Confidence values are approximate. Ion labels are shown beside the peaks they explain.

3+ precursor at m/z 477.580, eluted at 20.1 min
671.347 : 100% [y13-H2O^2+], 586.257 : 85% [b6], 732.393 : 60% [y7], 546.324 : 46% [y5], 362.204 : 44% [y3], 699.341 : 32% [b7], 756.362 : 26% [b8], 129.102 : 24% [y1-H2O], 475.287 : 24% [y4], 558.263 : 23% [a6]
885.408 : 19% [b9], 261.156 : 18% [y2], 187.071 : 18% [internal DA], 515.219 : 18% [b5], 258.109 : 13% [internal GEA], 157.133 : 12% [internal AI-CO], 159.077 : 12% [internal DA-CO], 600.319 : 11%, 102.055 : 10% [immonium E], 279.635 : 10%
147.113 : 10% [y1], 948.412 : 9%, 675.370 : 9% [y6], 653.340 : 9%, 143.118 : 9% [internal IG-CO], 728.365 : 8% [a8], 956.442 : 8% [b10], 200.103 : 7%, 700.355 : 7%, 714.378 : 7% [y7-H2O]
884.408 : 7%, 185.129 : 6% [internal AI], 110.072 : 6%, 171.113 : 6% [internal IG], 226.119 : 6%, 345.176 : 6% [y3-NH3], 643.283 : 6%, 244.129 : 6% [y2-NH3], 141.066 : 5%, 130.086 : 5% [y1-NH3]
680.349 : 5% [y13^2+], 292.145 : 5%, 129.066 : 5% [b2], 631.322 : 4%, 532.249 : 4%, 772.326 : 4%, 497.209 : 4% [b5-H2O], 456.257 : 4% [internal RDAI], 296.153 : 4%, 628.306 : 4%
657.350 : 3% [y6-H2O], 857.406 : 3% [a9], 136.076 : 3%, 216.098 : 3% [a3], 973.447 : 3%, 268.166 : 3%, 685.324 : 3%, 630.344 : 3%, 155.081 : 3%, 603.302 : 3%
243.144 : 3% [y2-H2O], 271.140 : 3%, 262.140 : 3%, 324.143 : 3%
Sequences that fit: {"AGDRDAIGEAITNK": "high, 99%"}
Mods: none
Calculated monoisotopic mass: 1429.7161 Da
Intensity explained: 84%
Bonds covered: 11 of 13
Measured neutral mass: 1429.718 Da
Order not fixed by the main ion series: D3-D5

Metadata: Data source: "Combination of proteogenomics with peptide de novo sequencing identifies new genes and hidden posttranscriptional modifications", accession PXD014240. Organism: Sordaria macrospora. Experimental condition: strain: R19027 (wild type); genotype: wild type; genome: PRJNA391581; material: mycelium; time: 7 days; medium: BMM liquid medium; method: trypsin digestion, pH 8. The protease used was trypsin.